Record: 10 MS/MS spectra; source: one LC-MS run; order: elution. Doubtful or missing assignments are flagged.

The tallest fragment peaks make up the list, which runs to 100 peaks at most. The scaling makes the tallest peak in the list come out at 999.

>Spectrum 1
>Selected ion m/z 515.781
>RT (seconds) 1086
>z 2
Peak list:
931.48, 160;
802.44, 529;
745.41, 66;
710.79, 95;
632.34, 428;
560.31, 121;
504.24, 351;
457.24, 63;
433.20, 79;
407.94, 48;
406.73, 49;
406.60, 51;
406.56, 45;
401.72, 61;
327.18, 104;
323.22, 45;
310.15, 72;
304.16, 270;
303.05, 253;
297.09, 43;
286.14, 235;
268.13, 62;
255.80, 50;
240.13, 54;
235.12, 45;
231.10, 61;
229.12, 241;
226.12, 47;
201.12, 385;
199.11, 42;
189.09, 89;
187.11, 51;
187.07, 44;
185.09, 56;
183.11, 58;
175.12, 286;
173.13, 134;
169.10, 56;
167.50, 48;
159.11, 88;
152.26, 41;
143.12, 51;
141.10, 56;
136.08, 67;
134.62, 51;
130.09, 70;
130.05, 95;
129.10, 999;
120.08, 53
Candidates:
#1 VEGLKAEER (confidence 99%)
Molecular formula: C43H75N13O16; Theoretical neutral mass: 1029.5455 Da; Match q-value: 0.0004; Cleavage: one end was not made by the enzyme; Order not shown by the fragments: none
Fragment matches: 802.44: y7, 632.34: y5, 201.12: a2, 504.24: y4, 175.12: y1, 304.16: y2, 229.12: b2, 286.14: b3, 931.48: y8, 433.20: y3, 745.41: y6, 457.24: y8-H2O++, 268.13: b3-H2O, 401.72: y7++, 187.07: internal EG

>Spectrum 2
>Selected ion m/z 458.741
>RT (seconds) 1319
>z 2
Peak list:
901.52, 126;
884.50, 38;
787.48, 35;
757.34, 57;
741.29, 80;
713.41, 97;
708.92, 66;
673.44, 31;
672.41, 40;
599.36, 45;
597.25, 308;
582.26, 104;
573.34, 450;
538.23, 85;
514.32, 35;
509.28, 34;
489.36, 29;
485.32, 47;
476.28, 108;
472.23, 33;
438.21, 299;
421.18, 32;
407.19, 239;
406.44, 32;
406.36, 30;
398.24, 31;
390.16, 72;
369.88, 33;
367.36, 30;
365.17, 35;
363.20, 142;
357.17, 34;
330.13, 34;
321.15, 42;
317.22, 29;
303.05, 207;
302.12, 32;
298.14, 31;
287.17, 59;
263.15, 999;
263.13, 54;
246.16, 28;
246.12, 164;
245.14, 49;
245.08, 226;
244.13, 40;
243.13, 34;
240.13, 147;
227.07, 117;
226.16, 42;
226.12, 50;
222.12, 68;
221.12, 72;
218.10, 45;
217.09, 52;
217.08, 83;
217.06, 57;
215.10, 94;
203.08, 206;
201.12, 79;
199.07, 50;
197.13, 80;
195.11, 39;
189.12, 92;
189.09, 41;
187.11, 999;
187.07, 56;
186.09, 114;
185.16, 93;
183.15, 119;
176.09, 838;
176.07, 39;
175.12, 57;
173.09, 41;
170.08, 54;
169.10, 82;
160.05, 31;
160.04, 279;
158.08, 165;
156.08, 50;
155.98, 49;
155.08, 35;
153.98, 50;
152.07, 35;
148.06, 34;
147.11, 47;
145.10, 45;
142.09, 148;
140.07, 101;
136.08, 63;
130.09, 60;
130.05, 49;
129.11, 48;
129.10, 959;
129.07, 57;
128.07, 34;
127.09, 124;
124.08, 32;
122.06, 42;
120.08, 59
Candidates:
#1 EDVPITSR (confidence 80%)
Fragment matches: 573.34: y5, 245.08: b2, 363.20: y3, 227.07: b2-H2O, 476.28: y4, 217.08: a2, 287.17: y5++, 175.12: y1, 672.41: y6

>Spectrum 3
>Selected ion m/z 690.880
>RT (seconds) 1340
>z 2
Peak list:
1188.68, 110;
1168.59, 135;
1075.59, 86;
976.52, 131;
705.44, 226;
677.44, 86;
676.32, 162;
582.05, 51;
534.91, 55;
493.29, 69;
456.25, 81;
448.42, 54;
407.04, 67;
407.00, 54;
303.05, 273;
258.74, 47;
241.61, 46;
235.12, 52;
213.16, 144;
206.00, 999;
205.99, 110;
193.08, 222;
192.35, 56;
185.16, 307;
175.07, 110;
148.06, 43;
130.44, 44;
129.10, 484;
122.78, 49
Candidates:
#1 VLKQVHPDTGISS (confidence 85%)
Molecular formula: C60H101N17O20; Theoretical neutral mass: 1379.7409 Da; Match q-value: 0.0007; Cleavage: one end was not made by the enzyme; Order not shown by the fragments: V1-L2, K3-H6, P7-G10
Fragment matches: 185.16: a2, 705.44: b6, 193.08: y2, 676.32: y7, 213.16: b2, 1168.59: y11, 175.07: y2-H2O, 1188.68: b11, 677.44: a6, 1075.59: b10

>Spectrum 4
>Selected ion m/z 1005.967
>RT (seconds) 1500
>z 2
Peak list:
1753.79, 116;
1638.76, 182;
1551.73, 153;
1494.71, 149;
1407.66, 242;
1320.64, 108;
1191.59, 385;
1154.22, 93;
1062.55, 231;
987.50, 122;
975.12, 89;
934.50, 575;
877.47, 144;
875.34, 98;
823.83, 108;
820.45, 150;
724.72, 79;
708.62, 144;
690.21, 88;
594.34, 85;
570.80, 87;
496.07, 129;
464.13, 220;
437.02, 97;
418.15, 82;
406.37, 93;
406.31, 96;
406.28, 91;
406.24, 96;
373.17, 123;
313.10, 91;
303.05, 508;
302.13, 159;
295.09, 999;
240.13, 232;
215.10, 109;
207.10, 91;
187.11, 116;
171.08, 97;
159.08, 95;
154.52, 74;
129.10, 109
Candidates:
#1 ASVDSGSSEEQGGSSRALVST (confidence 99%)
Molecular formula: C78H131N25O37; Theoretical neutral mass: 2009.9138 Da; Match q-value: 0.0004; Cleavage: one end was not made by the enzyme; Order not shown by the fragments: A1-S2, S14-V19, S20-T21
Fragment matches: 934.50: y10, 1191.59: y12, 1407.66: y14, 240.13: b3-H2O, 1062.55: y11, 1638.76: y17, 302.13: internal SVD, 1551.73: y16, 820.45: y8, 1494.71: y15, 877.47: y9, 373.17: b4, 187.11: internal SV, 1753.79: y18, 215.10: internal VD, 1320.64: y13, 159.08: b2, 207.10: y2

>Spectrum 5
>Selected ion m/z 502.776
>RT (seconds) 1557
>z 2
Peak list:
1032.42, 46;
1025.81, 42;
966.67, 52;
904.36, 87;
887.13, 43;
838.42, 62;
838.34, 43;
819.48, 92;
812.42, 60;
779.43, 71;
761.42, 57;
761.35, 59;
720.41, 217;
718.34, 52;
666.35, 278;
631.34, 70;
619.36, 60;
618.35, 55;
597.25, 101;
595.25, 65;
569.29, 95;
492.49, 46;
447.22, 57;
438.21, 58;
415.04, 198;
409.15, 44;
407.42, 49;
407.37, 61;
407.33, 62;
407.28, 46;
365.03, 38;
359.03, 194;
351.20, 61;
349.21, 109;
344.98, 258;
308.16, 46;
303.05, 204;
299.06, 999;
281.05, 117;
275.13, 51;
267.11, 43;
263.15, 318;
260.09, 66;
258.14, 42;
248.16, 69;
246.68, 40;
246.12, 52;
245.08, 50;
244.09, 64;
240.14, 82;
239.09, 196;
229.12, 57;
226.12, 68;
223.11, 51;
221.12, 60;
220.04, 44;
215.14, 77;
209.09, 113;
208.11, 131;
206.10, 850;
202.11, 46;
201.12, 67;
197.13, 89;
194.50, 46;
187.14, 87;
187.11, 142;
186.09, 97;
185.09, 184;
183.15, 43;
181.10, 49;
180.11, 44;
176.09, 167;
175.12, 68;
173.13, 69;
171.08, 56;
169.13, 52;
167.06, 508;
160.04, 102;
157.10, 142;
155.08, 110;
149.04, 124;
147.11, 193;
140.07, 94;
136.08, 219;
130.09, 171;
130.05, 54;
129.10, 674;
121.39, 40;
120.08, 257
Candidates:
#1 QPLPGYTTK (confidence 90%)
Molecular formula: C46H73N11O14; Theoretical neutral mass: 1003.5338 Da; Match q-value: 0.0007; Cleavage: one end was not made by the enzyme; Order not shown by the fragments: Q1-P2, G5-Y6
Fragment matches: 129.10: y1-H2O, 666.35: y6, 136.08: imm Y, 147.11: y1, 130.09: y1-NH3, 208.11: b2-H2O, 209.09: b2-NH3, 349.21: y3, 569.29: y5, 779.43: y7, 248.16: y2, 226.12: b2, 761.42: y7-H2O

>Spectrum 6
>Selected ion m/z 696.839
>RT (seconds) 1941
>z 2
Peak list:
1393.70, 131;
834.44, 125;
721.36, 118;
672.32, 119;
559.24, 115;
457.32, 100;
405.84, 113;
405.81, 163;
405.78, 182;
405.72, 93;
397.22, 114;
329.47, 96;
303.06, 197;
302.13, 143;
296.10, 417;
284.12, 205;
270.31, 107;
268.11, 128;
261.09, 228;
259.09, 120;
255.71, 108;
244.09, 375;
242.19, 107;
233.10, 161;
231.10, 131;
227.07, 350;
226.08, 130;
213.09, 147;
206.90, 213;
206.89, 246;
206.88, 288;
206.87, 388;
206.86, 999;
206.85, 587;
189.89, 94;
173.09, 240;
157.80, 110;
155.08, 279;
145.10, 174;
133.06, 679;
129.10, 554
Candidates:
#1 ATEEQLKTVMEN (confidence 90%)
Molecular formula: C57H97N15O23S; Theoretical neutral mass: 1391.6602 Da; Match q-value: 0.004; Cleavage: one end was not made by the enzyme; Order not shown by the fragments: A1-T2, E4-Q5, K7-E11
Fragment matches: 133.06: y1, 244.09: y2-H2O, 155.08: b2-H2O, 173.09: b2, 284.12: b3-H2O, 145.10: a2, 302.13: b3, 834.44: y7, 672.32: b6, 721.36: y6, 559.24: b5

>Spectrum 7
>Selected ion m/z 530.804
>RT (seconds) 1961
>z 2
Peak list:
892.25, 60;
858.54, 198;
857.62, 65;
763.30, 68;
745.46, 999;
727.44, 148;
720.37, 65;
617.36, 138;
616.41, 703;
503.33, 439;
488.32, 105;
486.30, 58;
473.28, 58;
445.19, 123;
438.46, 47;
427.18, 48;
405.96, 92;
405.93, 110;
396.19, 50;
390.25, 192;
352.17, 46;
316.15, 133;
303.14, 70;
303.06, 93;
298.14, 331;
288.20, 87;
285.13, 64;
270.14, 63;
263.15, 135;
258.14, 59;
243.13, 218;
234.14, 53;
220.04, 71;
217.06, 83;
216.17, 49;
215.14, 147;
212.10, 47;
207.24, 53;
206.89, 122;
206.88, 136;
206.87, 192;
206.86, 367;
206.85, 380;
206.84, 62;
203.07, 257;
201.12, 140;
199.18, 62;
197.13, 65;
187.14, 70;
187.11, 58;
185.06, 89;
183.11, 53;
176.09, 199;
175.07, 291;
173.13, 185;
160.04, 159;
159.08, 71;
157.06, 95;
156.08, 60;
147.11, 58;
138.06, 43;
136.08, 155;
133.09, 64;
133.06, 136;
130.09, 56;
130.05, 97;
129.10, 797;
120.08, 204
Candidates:
#1 DSLELIRSK (confidence 99%)
Molecular formula: C45H81N13O16; Theoretical neutral mass: 1059.5924 Da; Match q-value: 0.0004; Cleavage: one end was not made by the enzyme; Order not shown by the fragments: D1-S2
Fragment matches: 745.46: y6, 129.10: y1-H2O, 616.41: y5, 503.33: y4, 298.14: b3-H2O, 175.07: a2, 203.07: b2, 243.13: internal LE, 858.54: y7, 390.25: y3, 173.13: internal SL-CO, 727.44: y6-H2O, 215.14: internal LE-CO, 201.12: internal SL, 316.15: b3, 445.19: b4, 185.06: b2-H2O, 486.30: y4-NH3, 147.11: y1, 130.09: y1-NH3, 183.11: internal SL-H2O, 234.14: y2, 427.18: b4-H2O

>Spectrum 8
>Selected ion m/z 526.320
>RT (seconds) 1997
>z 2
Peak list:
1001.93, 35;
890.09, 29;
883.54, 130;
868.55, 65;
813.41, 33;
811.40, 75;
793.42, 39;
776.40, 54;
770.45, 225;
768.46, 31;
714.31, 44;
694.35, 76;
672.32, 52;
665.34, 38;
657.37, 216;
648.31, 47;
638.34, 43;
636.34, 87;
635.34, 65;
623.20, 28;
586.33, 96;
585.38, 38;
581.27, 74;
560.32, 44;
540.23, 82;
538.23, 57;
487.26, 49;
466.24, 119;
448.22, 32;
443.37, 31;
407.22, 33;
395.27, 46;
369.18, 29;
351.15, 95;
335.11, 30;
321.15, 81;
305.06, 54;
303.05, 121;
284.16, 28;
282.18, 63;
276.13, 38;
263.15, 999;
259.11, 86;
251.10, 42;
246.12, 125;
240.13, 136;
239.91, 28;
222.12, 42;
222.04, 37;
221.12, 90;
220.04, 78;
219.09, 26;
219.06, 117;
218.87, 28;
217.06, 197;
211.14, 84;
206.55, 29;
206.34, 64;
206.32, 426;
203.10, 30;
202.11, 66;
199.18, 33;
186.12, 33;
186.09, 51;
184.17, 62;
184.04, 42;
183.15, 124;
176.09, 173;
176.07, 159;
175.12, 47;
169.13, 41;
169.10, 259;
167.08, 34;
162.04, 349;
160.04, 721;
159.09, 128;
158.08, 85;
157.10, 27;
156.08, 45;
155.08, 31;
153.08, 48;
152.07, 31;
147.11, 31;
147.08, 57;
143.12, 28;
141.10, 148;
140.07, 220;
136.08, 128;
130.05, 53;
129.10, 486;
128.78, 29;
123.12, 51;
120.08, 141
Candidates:
#1 APIIAVTRNP (confidence 80%)
Fragment matches: 169.10: b2, 770.45: y7, 657.37: y6, 141.10: a2, 883.54: y8, 586.33: y5, 282.18: b3, 487.26: y4, 395.27: b4, 369.18: y3-NH3

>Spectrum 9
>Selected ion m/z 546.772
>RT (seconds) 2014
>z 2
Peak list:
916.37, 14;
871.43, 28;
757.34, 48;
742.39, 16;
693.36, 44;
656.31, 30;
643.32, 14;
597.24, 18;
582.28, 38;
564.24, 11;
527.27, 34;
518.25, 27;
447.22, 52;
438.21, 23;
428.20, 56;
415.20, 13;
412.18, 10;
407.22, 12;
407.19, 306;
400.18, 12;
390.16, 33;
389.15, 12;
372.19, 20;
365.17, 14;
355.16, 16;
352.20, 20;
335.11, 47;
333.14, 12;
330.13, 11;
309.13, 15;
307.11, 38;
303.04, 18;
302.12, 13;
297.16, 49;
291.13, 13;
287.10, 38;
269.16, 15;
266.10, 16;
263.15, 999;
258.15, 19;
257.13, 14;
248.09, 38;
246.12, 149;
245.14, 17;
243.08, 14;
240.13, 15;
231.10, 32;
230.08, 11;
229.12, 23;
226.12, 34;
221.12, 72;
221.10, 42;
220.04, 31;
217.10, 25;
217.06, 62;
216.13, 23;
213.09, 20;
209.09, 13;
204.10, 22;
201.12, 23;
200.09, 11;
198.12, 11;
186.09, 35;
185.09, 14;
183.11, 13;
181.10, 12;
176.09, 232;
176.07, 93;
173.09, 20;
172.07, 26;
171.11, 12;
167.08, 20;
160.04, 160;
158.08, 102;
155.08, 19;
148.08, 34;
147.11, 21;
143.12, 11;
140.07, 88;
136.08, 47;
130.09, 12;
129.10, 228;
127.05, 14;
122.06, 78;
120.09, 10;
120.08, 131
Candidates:
#1 GGGDLFVGNEK (confidence 85%)
Molecular formula: C47H73N13O17; Theoretical neutral mass: 1091.5247 Da; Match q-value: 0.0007; Cleavage: one end was not made by the enzyme; Order not shown by the fragments: F6-V7, G8-E10
Fragment matches: 129.10: y1-H2O, 120.08: imm F, 447.22: y4, 693.36: y6, 287.10: b4, 172.07: b3, 147.11: y1, 372.19: y3-H2O, 258.15: y2-H2O, 400.18: b5, 130.09: y1-NH3

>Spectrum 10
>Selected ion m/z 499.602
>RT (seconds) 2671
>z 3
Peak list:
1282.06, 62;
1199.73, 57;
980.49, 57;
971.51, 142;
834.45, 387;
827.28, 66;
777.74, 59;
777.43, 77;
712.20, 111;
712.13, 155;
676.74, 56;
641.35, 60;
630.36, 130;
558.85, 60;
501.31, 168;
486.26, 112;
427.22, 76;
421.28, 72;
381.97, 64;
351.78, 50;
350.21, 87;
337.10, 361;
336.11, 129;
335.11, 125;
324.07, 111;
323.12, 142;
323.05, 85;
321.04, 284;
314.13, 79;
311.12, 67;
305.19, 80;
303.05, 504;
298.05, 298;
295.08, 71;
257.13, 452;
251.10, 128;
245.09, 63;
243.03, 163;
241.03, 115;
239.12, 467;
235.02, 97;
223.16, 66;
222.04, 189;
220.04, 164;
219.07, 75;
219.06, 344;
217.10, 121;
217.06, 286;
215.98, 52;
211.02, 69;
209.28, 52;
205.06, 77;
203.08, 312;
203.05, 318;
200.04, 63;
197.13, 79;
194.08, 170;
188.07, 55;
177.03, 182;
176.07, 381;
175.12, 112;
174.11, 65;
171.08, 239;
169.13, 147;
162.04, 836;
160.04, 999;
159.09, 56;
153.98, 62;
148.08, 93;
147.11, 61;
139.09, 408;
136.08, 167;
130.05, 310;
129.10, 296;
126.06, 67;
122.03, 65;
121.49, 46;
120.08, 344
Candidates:
#1 VPSELHGFEAAALR (confidence 90%)
Molecular formula: C67H105N19O20; Theoretical neutral mass: 1495.7783 Da; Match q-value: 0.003; Cleavage: one end was not made by the enzyme; Order not shown by the fragments: V1-P2, S3-L5, A10-L13
Fragment matches: 834.45: y8, 120.08: imm F, 501.31: y5, 169.13: a2, 971.51: y9, 630.36: y6, 486.26: y9++, 175.12: y1, 197.13: b2, 777.43: y7

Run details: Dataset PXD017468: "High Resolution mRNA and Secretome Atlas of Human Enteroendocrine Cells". Sample: Homo sapiens. Conditioned medium collected 24 h after 10 µM forskolin stimulation; 10 kDa filtrate peptides desalted by C18 and SCX STAGE tips; nano-LC on Poroshell C18 (95 min gradient), Orbitrap HF-X, data-dependent top-15 HCD. Experimental condition: material: organoid conditioned medium; treatment: forskolin; dose: 10 µM; time: 24 h secretion after 5 days differentiation; extract: 10 kDa filtrate, endogenous peptides. Proteolysis was carried out with trypsin. Fragmentation | HCD.